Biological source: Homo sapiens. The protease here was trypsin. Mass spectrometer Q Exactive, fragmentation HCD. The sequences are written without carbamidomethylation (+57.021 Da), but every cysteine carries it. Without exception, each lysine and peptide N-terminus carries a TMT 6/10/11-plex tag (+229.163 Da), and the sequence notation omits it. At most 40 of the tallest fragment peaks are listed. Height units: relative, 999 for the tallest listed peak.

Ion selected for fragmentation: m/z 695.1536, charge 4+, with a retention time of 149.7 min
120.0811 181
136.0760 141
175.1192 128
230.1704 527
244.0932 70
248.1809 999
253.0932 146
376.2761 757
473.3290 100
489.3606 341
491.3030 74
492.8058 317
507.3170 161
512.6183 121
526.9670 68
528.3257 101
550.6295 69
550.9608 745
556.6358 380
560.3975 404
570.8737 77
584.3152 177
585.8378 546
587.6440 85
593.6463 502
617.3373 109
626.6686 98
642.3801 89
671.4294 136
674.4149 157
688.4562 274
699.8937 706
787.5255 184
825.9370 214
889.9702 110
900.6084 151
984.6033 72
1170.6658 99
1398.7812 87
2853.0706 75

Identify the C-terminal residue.
Lysine, written K.

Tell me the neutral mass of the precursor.
Taking the proton mass 1.00728 off the m/z and then multiplying by 4 gives 2776.585 Da.

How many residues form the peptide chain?
Length: 21 residues.

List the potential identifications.
RIVITGDADIDHDQVLVQAIK
Chance of being right: 99%

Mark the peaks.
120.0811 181 ?
136.0760 141 ?
175.1192 128 ?
230.1704 527 cleaved tag
244.0932 70 internal-DQ
248.1809 999 ?
253.0932 146 internal-DH
376.2761 757 y1
473.3290 100 ?
489.3606 341 y2
491.3030 74 ?
492.8058 317 b7 2+
507.3170 161 ?
512.6183 121 b12 3+
526.9670 68 ?
528.3257 101 b8 2+
550.6295 69 ?
550.9608 745 b13 3+
556.6358 380 ?
560.3975 404 y3
570.8737 77 ?
584.3152 177 ?
585.8378 546 b9 2+
587.6440 85 ?
593.6463 502 b14 3+
617.3373 109 ?
626.6686 98 b15 3+
642.3801 89 b10 2+
671.4294 136 y4-NH3
674.4149 157 ?
688.4562 274 y4
699.8937 706 b11 2+
787.5255 184 y5
825.9370 214 b13 2+
889.9702 110 b14 2+
900.6084 151 y6
984.6033 72 b7
1170.6658 99 b9
1398.7812 87 b11
2853.0706 75 ?

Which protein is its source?
Protein 4.1 (EPB41, P11171), residues 819 to 839.

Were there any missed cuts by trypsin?
Missed after R1; count 1.